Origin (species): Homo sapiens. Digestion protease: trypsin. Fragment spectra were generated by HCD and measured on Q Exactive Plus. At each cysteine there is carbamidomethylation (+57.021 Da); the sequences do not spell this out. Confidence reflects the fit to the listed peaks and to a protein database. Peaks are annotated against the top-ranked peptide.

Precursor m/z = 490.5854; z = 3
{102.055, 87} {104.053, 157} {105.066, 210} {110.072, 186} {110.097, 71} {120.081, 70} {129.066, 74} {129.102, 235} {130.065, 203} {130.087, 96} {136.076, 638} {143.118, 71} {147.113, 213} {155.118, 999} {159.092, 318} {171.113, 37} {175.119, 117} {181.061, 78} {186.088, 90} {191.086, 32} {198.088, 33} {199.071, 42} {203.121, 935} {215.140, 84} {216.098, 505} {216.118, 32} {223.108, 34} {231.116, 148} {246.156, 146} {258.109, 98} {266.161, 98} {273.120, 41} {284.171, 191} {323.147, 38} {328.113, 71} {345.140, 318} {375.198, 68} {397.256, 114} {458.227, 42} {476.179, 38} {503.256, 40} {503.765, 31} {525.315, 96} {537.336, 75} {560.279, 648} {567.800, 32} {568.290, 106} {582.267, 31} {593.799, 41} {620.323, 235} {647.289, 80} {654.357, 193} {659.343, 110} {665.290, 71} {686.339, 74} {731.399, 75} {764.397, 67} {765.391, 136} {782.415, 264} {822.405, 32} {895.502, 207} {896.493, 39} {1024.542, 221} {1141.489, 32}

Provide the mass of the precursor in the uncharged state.
Multiplying (m/z − 1.00728) by 3 gives a neutral mass of 1468.734 Da.

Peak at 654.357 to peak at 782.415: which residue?
Gap 128.058: glutamine (Q), residue mass 128.059.

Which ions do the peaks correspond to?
{"102.06": "immonium E", "104.05": "immonium M", "110.07": "immonium H", "129.10": "y1-18", "130.09": "y1-17", "147.11": "y1", "203.12": "a2", "231.12": "b2", "266.16": "y2-18", "284.17": "y2", "345.14": "int(SQE)", "397.26": "y3", "458.23": "int(SQEI)", "476.18": "int(MSQE)", "503.77": "y8-18^2", "525.32": "y4", "567.80": "y9-18^2", "568.29": "y9-17^2", "620.32": "y10^2", "654.36": "y5", "765.39": "y6-17", "782.42": "y6", "895.50": "y7", "1024.54": "y8"}

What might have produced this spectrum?
* VMSQEIQEQLHK	near certain, 99%

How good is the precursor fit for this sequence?
Compared with the calculated m/z (490.5854), the error amounts to 0.0 ppm.

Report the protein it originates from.
Cytoplasmic dynein 1 heavy chain 1 (DYNC1H1, Q14204), residues 3255 to 3266.

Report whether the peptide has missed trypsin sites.
None present.

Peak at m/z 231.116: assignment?
That's b2 at m/z 231.116, in other words the first 2 residues (VM), charge 1+.